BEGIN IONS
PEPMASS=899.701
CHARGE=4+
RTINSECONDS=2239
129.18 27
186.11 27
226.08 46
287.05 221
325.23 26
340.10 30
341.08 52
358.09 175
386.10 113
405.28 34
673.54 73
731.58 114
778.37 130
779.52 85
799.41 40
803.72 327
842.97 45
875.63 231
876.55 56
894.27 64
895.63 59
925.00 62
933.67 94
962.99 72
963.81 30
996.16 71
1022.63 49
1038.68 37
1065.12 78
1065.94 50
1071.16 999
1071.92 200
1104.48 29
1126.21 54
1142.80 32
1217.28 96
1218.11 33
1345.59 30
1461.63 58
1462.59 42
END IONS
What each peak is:
y1-H2O	129.18
b3	287.05
y5++	341.08
a4	358.09
b4	386.10
y11++	673.54
y6	778.37
y6 M+1	779.52
y15++	875.63
y24+++	925.00
y25+++	962.99
y27+++	1038.68
y28+++	1071.16
b21++	1126.21
y11	1345.59
Best candidate: GDNVPQVNGENTERHAQPPPLPVQKDPELYEK
Certainty: highly likely
Other contenders: none close
Molecular formula: C156H243N45O53
Calculated mass: 3594.7703 Da
Matched intensity: 58%
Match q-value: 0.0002
From protein: SR-related and CTD-associated factor 8 (Scaf8, Q6DID3)
Observed mass: 3594.775 Da
Order not fixed by the main ion series: G1-N3, Q6-V7, G9-Q17, P18-L21, P22-D26, E28-K32

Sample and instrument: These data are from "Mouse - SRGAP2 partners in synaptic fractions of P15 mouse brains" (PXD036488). The sample analysed here came from Mus musculus. Experimental condition: strain: Swiss; material: brain synaptic membrane fraction; time: postnatal day 15; extract: co-immunoprecipitation, on-bead tryptic digest. The digest was prepared with trypsin. MS instrument: Orbitrap Fusion | fragmentation: HCD. Fragment tolerance: 0.5 m/z.